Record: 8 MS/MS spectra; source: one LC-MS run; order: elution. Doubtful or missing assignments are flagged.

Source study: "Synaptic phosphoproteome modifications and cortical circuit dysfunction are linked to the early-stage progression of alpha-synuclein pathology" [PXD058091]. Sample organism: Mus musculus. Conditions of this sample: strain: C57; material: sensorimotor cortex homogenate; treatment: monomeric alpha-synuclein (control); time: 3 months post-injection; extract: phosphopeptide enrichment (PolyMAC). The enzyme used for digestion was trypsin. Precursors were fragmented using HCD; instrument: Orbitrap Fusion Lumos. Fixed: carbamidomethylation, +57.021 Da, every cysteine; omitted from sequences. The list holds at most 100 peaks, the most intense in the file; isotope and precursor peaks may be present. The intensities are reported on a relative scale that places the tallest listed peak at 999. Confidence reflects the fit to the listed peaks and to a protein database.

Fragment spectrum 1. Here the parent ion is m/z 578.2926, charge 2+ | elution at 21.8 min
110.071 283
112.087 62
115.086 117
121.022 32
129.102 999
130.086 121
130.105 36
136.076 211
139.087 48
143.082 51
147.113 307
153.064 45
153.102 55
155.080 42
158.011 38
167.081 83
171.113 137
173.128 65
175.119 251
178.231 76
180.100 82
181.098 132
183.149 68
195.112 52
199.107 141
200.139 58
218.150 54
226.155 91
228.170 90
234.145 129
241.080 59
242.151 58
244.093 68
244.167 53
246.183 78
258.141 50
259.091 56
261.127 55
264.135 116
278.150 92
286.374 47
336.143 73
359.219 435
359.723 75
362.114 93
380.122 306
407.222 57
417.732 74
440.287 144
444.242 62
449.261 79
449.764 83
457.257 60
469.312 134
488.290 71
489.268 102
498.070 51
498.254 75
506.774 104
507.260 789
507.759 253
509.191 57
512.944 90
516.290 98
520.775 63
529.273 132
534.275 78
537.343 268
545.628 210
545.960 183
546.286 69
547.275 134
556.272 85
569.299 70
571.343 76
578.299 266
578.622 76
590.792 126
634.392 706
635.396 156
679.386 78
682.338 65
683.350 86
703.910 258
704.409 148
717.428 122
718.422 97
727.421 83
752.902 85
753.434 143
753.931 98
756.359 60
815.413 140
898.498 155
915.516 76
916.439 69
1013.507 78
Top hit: AAPTT(ph)PPPPVK, probability 90%
Formula: C50H83N12O17P; Source protein: NCK-interacting protein with SH3 domain (Nckipsd, Q9ESJ4); Species: Mus musculus
Identified fragments: y1 (147.11), y2 (246.18), y4 (440.29), y5 (537.34), y6 (634.39), y7 (815.41), y8 (916.44), y9 (1013.51), y9(2+) (507.26), b2 (143.08), y1-18 (129.10), y1-17 (130.09), y2-18 (228.17), y7-98 (717.43), y7-98(2+) (359.22), y9-98 (915.52), y9-18(2+) (498.25), a2 (115.09), precursor-18(2+) (569.30), precursor(2+) (578.30), PTT(ph)-18 internal (362.11), PTT(ph) internal (380.12), PPPPV internal (488.29), y1-18 M+1 (130.11), y7-98(2+) M+1 (359.72), y9(2+) M+1 (507.76), y6 M+1 (635.40)

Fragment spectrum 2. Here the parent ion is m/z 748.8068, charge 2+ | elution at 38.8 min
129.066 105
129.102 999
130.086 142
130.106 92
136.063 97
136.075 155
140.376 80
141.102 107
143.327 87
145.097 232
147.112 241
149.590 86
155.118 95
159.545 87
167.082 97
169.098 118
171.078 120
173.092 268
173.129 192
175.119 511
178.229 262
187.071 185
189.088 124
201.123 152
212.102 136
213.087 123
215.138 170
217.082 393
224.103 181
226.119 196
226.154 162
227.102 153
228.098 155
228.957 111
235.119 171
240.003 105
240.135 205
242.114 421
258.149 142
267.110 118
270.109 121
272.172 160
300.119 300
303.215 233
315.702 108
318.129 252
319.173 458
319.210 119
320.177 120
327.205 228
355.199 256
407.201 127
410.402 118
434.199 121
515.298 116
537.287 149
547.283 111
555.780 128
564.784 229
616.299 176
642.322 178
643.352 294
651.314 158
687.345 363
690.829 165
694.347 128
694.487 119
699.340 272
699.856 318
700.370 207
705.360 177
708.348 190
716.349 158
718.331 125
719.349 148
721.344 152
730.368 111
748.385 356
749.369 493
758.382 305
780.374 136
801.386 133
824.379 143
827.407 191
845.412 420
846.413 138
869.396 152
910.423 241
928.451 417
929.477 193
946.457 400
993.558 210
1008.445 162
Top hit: TAS(ph)LTSAAS(ph)IDGSR, probability 95%
Formula: C53H95N17O29P2; Source protein: Protein NDRG2 (Ndrg2, Q9QYG0); Species: Mus musculus
Identified fragments: y1 (175.12), y3 (319.17), y4 (434.20), y5 (547.28), b2 (173.09), y6-98 (616.30), y7-98 (687.35), y8-98 (758.38), y9-98 (845.41), y10-98 (946.46), b3-98 (242.11), b4-98 (355.20), a2 (145.10), y3 M+1 (320.18), y9-98 M+1 (846.41)

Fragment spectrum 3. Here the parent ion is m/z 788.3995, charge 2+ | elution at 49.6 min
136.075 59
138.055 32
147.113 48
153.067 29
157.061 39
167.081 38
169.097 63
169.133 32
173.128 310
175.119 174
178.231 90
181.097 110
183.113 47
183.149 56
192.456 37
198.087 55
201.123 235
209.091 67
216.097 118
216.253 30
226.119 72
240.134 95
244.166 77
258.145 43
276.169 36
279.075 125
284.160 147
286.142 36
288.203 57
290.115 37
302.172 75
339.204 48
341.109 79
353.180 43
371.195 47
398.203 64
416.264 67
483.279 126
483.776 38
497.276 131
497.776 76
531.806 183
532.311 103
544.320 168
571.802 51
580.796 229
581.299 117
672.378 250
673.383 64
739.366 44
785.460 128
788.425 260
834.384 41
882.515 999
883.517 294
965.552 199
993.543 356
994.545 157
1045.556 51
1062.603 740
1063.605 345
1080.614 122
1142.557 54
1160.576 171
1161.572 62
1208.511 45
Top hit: SLTNPT(ph)PIQQQLR, probability 99%
Formula: C64H111N20O24P; Source protein: RAS protein activator like 2 (Rasal2, E9PW37); Species: Mus musculus
Identified fragments: y1 (175.12), y2 (288.20), y3 (416.26), y4 (544.32), y5 (672.38), y6 (785.46), y7 (882.52), y9 (1160.58), y9(2+) (580.80), b2 (201.12), b3 (302.17), y8-98 (965.55), y8-98(2+) (483.28), y9-98 (1062.60), y9-98(2+) (531.81), b2-18 (183.11), b3-18 (284.16), b4-18 (398.20), a2 (173.13), TN-18 internal (198.09), TN internal (216.10), PT(ph) internal (279.08), PIQ internal (339.20), y8-98(2+) M+1 (483.78), y9-98(2+) M+1 (532.31), y9(2+) M+1 (581.30), y5 M+1 (673.38), y7 M+1 (883.52), y9-98 M+1 (1063.61), y9 M+1 (1161.57)

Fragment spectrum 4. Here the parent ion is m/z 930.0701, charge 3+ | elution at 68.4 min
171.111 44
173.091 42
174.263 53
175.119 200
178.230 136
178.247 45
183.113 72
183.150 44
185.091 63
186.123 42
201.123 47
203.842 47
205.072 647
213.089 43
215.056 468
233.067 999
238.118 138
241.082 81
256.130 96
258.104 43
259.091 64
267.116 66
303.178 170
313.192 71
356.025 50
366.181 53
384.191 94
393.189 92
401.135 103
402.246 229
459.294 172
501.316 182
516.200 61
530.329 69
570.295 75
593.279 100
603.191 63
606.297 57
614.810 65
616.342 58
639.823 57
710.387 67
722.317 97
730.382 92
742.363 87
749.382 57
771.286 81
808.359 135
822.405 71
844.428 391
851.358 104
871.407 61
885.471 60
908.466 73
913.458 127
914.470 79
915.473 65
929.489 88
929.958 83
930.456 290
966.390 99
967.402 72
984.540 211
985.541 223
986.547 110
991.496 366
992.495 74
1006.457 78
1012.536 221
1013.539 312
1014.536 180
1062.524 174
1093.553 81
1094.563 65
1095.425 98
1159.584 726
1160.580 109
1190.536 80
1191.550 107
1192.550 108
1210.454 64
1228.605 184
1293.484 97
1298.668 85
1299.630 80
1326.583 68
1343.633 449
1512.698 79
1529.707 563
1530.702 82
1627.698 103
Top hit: KLPS(ph)ESDLLEGEVTDEDEEAEMSR, probability 40%; KLPSES(ph)DLLEGEVTDEDEEAEMSR, probability 40%; KLPSESDLLEGEVT(ph)DEDEEAEMSR, probability 10%
The peaks do not settle the modification site.
Source protein: Inactive phospholipase C-like protein 1 (Plcl1, Q3USB7); Species: Mus musculus
Identified fragments, assuming the first: y1 (175.12), y3 (393.19), y5 (593.28), y7 (851.36), y8 (966.39), y9 (1095.43), y10 (1210.45), b6 (722.32), b10 (1192.55), y11-18 (1293.48)

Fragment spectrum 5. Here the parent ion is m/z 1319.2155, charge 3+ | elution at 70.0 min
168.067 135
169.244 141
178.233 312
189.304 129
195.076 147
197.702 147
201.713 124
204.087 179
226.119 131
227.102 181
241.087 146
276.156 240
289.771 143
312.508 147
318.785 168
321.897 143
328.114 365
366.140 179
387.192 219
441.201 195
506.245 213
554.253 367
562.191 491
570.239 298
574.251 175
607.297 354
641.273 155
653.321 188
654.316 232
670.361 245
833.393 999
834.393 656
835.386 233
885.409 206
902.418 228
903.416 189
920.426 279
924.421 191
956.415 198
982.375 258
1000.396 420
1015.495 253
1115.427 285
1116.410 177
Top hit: APS(ph)PEPPTEEVAAETNSTPDDLEAQDALS(ph)PETTEEK, probability 55%
Identified fragments: y2 (276.16), y4 (506.25), y5 (607.30), y7 (833.39), y8 (1000.40), b5 (562.19), b10 (1115.43), y3-18 (387.19), y8-98 (902.42), y8-18 (982.38), y9-98 (1015.50), y11-18(2+) (641.27), PE internal (227.10), PDD internal (328.11), PDDL internal (441.20), PDDLE internal (570.24), PPTEEV internal (653.32), y7 M+1 (834.39), y8-98 M+1 (903.42)

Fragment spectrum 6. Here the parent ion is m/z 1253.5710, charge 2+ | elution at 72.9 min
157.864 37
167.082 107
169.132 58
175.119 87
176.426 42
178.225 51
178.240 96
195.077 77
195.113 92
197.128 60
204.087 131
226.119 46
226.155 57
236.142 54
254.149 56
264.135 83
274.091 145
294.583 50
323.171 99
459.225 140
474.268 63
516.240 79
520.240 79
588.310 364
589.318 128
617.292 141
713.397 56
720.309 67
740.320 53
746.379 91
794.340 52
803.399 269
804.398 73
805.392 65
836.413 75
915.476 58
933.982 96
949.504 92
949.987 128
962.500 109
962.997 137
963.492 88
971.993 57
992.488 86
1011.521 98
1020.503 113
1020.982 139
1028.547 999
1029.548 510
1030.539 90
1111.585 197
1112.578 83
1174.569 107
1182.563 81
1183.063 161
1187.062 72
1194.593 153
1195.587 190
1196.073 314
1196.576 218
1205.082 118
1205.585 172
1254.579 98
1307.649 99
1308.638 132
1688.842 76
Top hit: GMYDGPVFDLTTT(ph)PKGGTPAGSTR, probability 85%
Formula: C105H165N28O39PS; Source protein: Dihydropyrimidinase-related protein 3 (Dpysl3, Q62188); Species: Mus musculus
Identified fragments: y1 (175.12), y6 (588.31), y8 (746.38), y9 (803.40), y11 (1028.55), b7 (720.31), y11-17 (1011.52), y12-98 (1111.59), PAG internal (226.12), GPV internal (254.15), PVFD internal (459.23), y6 M+1 (589.32), y9 M+1 (804.40), y11 M+1 (1029.55)

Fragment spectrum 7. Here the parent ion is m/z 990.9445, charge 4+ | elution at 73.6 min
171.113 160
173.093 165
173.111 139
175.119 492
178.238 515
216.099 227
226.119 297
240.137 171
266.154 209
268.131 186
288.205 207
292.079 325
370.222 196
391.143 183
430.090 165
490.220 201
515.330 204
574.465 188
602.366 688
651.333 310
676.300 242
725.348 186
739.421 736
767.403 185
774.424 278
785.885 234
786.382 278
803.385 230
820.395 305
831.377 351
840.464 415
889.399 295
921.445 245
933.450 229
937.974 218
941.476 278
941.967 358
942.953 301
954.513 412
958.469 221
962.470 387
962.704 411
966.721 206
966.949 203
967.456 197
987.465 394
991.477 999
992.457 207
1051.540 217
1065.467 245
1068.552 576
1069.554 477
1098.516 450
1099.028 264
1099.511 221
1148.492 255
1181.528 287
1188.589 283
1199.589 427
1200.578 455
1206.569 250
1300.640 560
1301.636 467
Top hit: GIYSCIHGVAIEERQS(ph)VMNS(ph)PTATMNNTHSNILR, probability 65%; GIYS(ph)CIHGVAIEERQSVMNS(ph)PTATMNNTHSNILR, probability 10%; GIYSCIHGVAIEERQSVMNS(ph)PT(ph)ATMNNTHSNILR, probability 5%
The peaks do not settle the modification site.
Identified fragments, assuming the first: y1 (175.12), y2 (288.21), y4 (515.33), y5 (602.37), y6 (739.42), y7 (840.46), y8 (954.51), y9 (1068.55), y10 (1199.59), b2 (171.11), b7 (831.38), b9 (987.47), b12 (1300.64), y9-17 (1051.54), b6-18 (676.30), b17-98(2+) (941.48), a7 (803.39), y9 M+1 (1069.55), b12 M+1 (1301.64)

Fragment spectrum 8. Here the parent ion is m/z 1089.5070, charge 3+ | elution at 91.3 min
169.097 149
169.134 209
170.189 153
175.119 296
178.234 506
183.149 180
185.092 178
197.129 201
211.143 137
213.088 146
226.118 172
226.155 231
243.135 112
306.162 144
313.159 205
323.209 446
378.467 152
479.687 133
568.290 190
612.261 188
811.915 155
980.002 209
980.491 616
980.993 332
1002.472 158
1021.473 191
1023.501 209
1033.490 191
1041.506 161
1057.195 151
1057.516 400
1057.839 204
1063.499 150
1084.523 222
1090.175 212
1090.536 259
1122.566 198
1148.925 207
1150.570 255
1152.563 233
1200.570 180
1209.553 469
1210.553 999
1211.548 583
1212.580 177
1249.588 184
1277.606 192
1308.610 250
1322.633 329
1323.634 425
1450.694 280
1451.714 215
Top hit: SRS(ph)PGTPAGEGSGSPPKWQIGEQEFEALMR, probability 35%; S(ph)RSPGTPAGEGSGSPPKWQIGEQEFEALMR, probability 20%; SRSPGTPAGEGSGS(ph)PPKWQIGEQEFEALMR, probability 20%; SRSPGT(ph)PAGEGSGSPPKWQIGEQEFEALMR, probability 15%
The peaks do not settle the modification site.
Source protein: Alpha-adducin (Add1, Q9QYC0); Species: Mus musculus
Identified fragments, assuming the first: y1 (175.12), y2 (306.16), y8 (1023.50), y10 (1209.55), y11 (1322.63), y12 (1450.69), y16(2+) (980.00), b3-98 (313.16), b6-98 (568.29), b14-98 (1210.55), b20-98(2+) (980.49), PAG internal (226.12), PPK internal (323.21), b20-98(2+) M+1 (980.99), b14-98 M+1 (1211.55), y11 M+1 (1323.63)